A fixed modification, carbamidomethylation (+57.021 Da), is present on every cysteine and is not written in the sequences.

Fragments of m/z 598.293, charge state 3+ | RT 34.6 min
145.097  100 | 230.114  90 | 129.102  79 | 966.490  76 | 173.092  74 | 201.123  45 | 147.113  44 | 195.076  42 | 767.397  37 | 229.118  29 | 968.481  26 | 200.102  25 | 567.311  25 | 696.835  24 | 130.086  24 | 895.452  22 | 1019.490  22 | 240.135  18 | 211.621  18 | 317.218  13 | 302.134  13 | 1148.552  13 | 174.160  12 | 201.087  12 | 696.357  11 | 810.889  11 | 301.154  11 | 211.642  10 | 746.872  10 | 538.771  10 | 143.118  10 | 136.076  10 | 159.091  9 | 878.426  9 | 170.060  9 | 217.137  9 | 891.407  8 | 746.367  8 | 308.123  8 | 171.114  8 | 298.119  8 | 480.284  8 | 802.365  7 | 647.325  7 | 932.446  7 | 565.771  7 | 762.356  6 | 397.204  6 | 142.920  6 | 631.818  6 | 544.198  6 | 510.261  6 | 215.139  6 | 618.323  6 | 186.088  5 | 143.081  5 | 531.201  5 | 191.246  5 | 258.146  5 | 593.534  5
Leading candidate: TAEVMIEKEDNEKEK
P(correct): 99%
Alternative assignments: nothing close
Mods: none
Formula: C74H125N19O30S
Theoretical neutral mass: 1791.8560 Da
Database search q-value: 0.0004
Neutral mass: 1791.857 Da
Residues the ladder does not order: T1-A2, M5-I6, N11-E14
Ion assignments:
129.10  y(1)-H2O+
130.09  y(1)-NH3+
145.10  a(2)+
147.11  y(1)+
173.09  b(2)+
258.15  y(2)-H2O+
302.13  b(3)+
510.26  y(8)++
565.77  y(9)-H2O++
647.33  y(5)+
696.84  y(11)++
746.37  y(12)++
746.87  y(12)++ isotope
762.36  y(6)+
802.37  y(13)-NH3++
810.89  y(13)++
891.41  y(7)+
1019.49  y(8)+
1148.55  y(9)+

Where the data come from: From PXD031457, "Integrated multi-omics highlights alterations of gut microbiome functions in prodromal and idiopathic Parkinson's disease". Experimental condition: organism: human gut metagenome; material: feces. The sample was digested using trypsin. Data acquired on Q Exactive HF.